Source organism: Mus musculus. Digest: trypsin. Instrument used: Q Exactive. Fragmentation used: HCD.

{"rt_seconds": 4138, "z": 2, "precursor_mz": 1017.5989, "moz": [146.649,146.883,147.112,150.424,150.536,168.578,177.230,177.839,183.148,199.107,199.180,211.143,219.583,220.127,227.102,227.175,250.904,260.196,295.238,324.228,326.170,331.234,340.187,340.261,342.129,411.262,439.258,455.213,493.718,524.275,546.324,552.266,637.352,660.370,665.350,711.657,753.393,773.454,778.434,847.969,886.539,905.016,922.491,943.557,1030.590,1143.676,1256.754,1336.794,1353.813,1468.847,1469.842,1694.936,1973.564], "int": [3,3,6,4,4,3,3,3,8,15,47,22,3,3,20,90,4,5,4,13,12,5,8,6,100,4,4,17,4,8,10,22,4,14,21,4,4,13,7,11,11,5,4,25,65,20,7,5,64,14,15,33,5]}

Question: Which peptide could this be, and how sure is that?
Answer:
#1 LLLPEDPLISGLLNSQALK: 0.99

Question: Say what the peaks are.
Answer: [(147.112, "y1"), (183.148, "int. LP-28"), (199.107, "int. PE-28"), (199.180, "a2"), (211.143, "int. LP"), (227.102, "int. PE"), (227.175, "b2"), (260.196, "y2"), (324.228, "int. LLP"), (326.170, "int. DPL"), (331.234, "y3"), (340.187, "int. LPE"), (340.261, "b3"), (342.129, "int. PED"), (411.262, "int. PLIS"), (439.258, "int. DPLI"), (455.213, "int. LPED"), (546.324, "y5"), (552.266, "int. PEDPL"), (660.370, "y6"), (665.350, "int. PEDPLI"), (773.454, "y7"), (778.434, "b7"), (847.969, "y16(2+)"), (886.539, "y8"), (943.557, "y9"), (1030.590, "y10"), (1143.676, "y11"), (1256.754, "y12"), (1336.794, "y13-17"), (1353.813, "y13"), (1468.847, "y14"), (1469.842, "y14+i"), (1694.936, "y16")]

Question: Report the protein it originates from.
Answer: Fatty acid synthase (Fasn, P19096), residues 1202 to 1220.

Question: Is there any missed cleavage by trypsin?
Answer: Zero missed sites.

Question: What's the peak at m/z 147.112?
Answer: The peak at m/z 147.112 comes from y1, that is, the last residue (K), charge 1+.